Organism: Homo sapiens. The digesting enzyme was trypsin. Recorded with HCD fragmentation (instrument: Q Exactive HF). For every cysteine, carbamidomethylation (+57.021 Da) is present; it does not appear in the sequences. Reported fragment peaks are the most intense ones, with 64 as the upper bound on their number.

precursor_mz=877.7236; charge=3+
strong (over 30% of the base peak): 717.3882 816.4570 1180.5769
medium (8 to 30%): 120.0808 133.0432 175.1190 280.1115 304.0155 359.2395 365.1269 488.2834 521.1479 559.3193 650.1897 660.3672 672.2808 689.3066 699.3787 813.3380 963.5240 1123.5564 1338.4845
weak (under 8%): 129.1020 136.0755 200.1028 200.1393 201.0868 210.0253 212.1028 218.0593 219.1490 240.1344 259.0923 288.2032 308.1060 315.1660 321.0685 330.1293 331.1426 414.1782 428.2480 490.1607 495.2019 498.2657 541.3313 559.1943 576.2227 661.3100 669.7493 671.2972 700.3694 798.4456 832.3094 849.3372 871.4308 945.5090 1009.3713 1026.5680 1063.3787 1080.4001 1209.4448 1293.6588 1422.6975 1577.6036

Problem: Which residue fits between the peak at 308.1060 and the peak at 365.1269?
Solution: A difference of 57.0209 is observed; it matches glycine (G), residue mass 57.0215.

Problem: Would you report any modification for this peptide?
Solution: No reportable modification.

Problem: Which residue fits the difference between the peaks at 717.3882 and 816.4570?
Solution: Observed 99.0688, residue mass 99.0684, matched to valine (V).

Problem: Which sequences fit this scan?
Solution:
1) CFGPNICCAEELGCFVGTAEALR 99%

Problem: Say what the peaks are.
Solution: y1 = 175.1190; y2 = 288.2032; y3 = 359.2395; y4 = 488.2834; y5 = 559.3193; y6 = 660.3672; y7 = 717.3882; y8 = 816.4570; y9 = 963.5240; y10 = 1123.5564; y11 = 1180.5769; y12 = 1293.6588; y13 = 1422.6975; b2 = 308.1060; b3 = 365.1269; b5 = 576.2227; b6 = 689.3066; b7 = 849.3372; b8 = 1009.3713; b9 = 1080.4001; b10 = 1209.4448; b11 = 1338.4845; y7-H2O = 699.3787; y8-H2O = 798.4456; y9-H2O = 945.5090; b5-NH3 = 559.1943; b6-H2O = 671.2972; b6-NH3 = 672.2808; b7-NH3 = 832.3094; b9-NH3 = 1063.3787; a1 = 133.0432; a2 = 280.1115; a6 = 661.3100; int AE = 201.0868; int PN = 212.1028; int GC = 218.0593; int EE = 259.0923; int CC = 321.0685; int AEE = 330.1293; int LGC = 331.1426; int CAEE = 490.1607; int CCAE = 521.1479; imm F = 120.0808

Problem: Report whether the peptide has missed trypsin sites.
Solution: No site was missed.

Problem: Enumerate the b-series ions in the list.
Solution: b2, b3, b5, b6, b7, b8, b9, b10 and b11.